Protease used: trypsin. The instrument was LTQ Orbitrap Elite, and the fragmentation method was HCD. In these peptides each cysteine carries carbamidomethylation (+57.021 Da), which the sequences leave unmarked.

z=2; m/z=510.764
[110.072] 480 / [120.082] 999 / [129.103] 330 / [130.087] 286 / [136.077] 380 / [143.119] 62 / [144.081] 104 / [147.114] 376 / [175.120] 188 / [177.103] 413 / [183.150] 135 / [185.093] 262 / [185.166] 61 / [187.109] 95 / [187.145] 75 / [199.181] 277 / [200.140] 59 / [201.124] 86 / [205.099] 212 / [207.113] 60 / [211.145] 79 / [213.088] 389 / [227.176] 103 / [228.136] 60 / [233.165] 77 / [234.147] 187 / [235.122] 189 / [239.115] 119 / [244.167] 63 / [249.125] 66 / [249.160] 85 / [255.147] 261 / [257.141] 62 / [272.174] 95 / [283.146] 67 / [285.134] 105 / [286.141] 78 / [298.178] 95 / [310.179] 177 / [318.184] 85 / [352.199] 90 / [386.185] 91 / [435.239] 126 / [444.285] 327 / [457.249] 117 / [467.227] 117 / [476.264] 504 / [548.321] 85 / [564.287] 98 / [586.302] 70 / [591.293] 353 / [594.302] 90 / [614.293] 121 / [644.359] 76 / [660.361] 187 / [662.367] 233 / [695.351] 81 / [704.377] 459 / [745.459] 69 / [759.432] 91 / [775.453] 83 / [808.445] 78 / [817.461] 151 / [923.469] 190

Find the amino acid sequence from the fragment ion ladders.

The 2+ precursor ion, m/z 510.764, has neutral mass 1019.513 Da.

Reading the y ions from the C-terminus, with water plus a proton (19.018) as the start:
y1 147.114: +128.096 = K
y2 310.179: +163.065 = Y
y3 457.249: +147.070 = F
y4 594.302: +137.053 = H
y5 695.351: +101.049 = T
y6 808.445: +113.094 = L/I
y7 923.469: +115.024 = D
Last y ion to whole peptide (MH+): 97.05 = P

b ions, from the N-terminus, starting at a proton (1.007):
b2 213.088: +212.081 = a gap that could be D + P
b? 564.287: +351.199 = unidentified residues
Last b ion to whole peptide (MH+, less water): 438.22 = unidentified residues

Assigned peptide PDLTHFYK, theoretical mass 1019.508 Da. The masses do not tell L from I, so that choice is not read from the ladders.

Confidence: near certain, 99%
Annotated peaks:
110.072  immonium H
120.082  immonium F
129.103  y1-H2O
130.087  y1-NH3
136.077  immonium Y
147.114  y1
185.093  a2
213.088  b2
298.178  a3
310.179  y2
352.199  internal LTH
386.185  internal THF
457.249  y3
467.227  internal DLTH
564.287  b5
594.302  y4
695.351  y5
808.445  y6
923.469  y7